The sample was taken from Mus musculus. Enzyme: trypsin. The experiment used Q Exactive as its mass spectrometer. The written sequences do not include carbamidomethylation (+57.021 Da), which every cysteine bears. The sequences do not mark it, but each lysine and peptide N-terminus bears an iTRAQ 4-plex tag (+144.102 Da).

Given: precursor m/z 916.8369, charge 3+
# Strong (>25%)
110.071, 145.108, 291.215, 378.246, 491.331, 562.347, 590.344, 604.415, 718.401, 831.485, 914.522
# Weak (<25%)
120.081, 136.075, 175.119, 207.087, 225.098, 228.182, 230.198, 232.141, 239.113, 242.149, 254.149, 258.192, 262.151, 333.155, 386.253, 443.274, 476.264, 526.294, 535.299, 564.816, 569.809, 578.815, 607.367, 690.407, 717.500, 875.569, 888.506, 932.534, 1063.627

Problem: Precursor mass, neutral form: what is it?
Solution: From (m/z − 1.00728) × 3 we get 2747.489 Da.

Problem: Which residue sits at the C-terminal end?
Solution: That is lysine (K).

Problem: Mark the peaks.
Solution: 291.215 = y1, 378.246 = y2, 491.331 = y3, 604.415 = y4, 717.500 = y5, 875.569 = y7, 1063.627 = y9, 258.192 = b1, 386.253 = b2, 443.274 = b3, 590.344 = b4, 718.401 = b5, 831.485 = b6, 932.534 = b7, 535.299 = b8++, 578.815 = b9++, 914.522 = b7-H2O, 526.294 = b8-H2O++, 569.809 = b9-H2O++, 230.198 = a1, 562.347 = a4, 690.407 = a5, 207.087 = internal HS-H2O, 225.098 = internal HS, 239.113 = internal TH, 242.149 = internal QL, 333.155 = internal QGF, 110.071 = imm. H, 120.081 = imm. F, 145.108 = intact tag

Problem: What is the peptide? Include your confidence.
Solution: LQGFQLTHSLGGGTGSGMGTLLISK (confident)

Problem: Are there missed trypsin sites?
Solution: None.

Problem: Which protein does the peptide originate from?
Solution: Tubulin beta-3 chain (Tubb3, Q9ERD7), residues 130 to 154; it is shared, with other genes numbering 6.

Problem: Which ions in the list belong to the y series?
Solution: y1, y2, y3, y4, y5, y7 and y9.

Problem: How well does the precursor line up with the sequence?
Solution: Theory gives m/z 916.8367; the error is then +0.2 ppm.